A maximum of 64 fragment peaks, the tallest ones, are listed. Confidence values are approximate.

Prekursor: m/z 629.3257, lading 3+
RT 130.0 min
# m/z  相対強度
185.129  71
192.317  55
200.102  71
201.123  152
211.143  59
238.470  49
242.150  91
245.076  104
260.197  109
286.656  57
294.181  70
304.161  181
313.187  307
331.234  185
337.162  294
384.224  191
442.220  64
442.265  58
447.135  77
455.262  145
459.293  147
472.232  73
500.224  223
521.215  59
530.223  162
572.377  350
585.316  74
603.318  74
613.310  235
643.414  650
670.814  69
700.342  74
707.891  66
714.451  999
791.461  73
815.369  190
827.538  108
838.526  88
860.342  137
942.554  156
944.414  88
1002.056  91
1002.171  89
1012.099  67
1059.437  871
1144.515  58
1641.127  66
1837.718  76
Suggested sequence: AQHYLSDEDLAALQAIK
Estimated confidence: 0.99
Modifications: none
Molecular formula: C83H132N22O28
Monoisotopic mass: 1884.9581 Da
Mass error: -1.5 ppm
From protein: Type I restriction enzyme endonuclease subunit (hsdR, Q8KBB1)
Residues: 861-877
What each peak is: 714.451 [y7]; 1059.437 [b9]; 643.414 [y6]; 572.377 [y5]; 313.187 [int(ALQ)]; 337.162 [b3]; 613.310 [b5]; 500.224 [b4]; 384.224 [int(AALQ)]; 815.369 [b7]; 331.234 [y3]; 530.223 [b9++]; 942.554 [y9]; 201.123 [int(LS)]; 459.293 [y4]; 260.197 [y2]; 827.538 [y8]; 245.076 [int(DE)]; 242.150 [int(LQ)]; 944.414 [b8]; 447.135 [int(SDED)]; 585.316 [a5]; 700.342 [b6]; 472.232 [a4]; 185.129 [int(LA)]; 200.102 [b2]; 521.215 [b9-H2O++]; 442.265 [y4-NH3]

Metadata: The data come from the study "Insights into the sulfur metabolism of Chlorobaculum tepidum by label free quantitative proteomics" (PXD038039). Taxon: Chlorobaculum tepidum TLS. Sample details: material: whole cell lysate; time: 20 hours post incubation. For digestion, trypsin was used. Precursor fragmentation: HCD.